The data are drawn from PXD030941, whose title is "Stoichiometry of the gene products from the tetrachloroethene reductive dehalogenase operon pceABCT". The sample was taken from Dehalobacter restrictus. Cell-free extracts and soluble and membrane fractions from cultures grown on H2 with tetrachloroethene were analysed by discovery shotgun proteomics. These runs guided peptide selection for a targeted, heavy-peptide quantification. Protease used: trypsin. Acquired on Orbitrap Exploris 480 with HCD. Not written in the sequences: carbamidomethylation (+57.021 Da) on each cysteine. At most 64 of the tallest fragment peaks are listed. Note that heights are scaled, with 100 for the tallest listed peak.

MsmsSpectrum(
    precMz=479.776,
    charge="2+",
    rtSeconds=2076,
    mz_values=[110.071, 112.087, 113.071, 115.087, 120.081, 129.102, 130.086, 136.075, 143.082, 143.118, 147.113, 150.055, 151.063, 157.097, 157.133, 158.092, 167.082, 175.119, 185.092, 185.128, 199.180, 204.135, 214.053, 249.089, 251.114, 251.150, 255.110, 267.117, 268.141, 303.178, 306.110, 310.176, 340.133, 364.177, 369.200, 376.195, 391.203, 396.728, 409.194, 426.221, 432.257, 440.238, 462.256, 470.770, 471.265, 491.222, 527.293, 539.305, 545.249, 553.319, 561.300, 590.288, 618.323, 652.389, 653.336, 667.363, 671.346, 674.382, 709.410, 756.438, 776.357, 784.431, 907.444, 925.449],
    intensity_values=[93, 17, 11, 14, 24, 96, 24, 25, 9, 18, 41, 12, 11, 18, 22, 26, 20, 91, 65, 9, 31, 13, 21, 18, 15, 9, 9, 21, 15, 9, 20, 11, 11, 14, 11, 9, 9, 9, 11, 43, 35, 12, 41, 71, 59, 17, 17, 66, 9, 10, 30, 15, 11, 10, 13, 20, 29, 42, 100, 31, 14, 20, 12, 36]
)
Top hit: QRLEGSIR
Assignment confidence: firm, 99%
Could also be: nothing close
Chemical formula: C39H71N15O13
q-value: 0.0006
Source protein: UDP-N-acetylglucosamine 1-carboxyvinyltransferase (murA, A0A857DL85)
Location: 12-19
Organism: Dehalobacter restrictus
Peak assignments: imm(R-NH3) (112.087), y1-NH3 (158.092), y1 (175.119), b2-NH3 (268.141), y4 (432.257), precursor-H2O²⁺ (470.770), precursor-NH3²⁺ (471.265), b4 (527.293), y5 (561.300), b6-H2O (653.336), b6 (671.346), y6 (674.382), a7 (756.438), b7 (784.431)
Probably mixed in: TM(ox)GIIGHGR, charge 2, m/z 479.25; its peaks: b2 (249.089), b3 (306.110), y3 (369.200), y4 (426.221), y5 (539.305), y6 (652.389), y7 (709.410)